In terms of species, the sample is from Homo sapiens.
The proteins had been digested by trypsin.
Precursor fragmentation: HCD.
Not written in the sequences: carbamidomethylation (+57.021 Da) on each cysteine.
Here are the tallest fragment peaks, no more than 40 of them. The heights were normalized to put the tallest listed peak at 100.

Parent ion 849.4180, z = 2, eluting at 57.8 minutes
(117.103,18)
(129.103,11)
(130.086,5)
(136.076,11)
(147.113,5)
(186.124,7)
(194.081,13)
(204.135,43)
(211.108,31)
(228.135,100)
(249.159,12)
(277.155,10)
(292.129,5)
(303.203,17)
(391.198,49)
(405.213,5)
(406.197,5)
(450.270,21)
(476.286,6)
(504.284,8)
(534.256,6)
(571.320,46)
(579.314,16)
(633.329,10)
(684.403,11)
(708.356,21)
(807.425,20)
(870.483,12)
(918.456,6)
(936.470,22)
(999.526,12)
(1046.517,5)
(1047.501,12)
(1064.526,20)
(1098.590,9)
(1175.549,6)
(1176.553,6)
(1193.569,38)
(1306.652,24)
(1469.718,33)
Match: VQYLEQEVEEFVGK isolated at M+1 0.90
Formula: C77H117N17O26
Intensity explained: 83%
Bond coverage: 12 of 13
Source protein: BAG family molecular chaperone regulator 4 (BAG4, O95429)
Measured neutral mass: 1696.821 Da (M+1 peak)
Residues whose order the peaks leave open: V1-Q2
Fragment matches: 147.113 = y1 | 204.135 = y2 | 303.203 = y3 | 450.270 = y4 | 579.314 = y5 | 708.356 = y6 | 807.425 = y7 | 936.470 = y8 | 1064.526 = y9 | 1193.569 = y10 | 1306.652 = y11 | 1469.718 = y12 | 228.135 = b2 | 391.198 = b3 | 504.284 = b4 | 633.329 = b5 | 129.103 = y1-H2O | 130.086 = y1-NH3 | 186.124 = y2-H2O | 918.456 = y8-H2O | 1046.517 = y9-H2O | 1047.501 = y9-NH3 | 1175.549 = y10-H2O | 211.108 = b2-NH3 | 476.286 = a4 | 249.159 = internal YL-CO | 277.155 = internal YL | 292.129 = internal QY | 405.213 = internal QYL | 406.197 = internal YLE | 534.256 = internal QYLE | 136.076 = Y immonium | 1176.553 = y10-H2O+i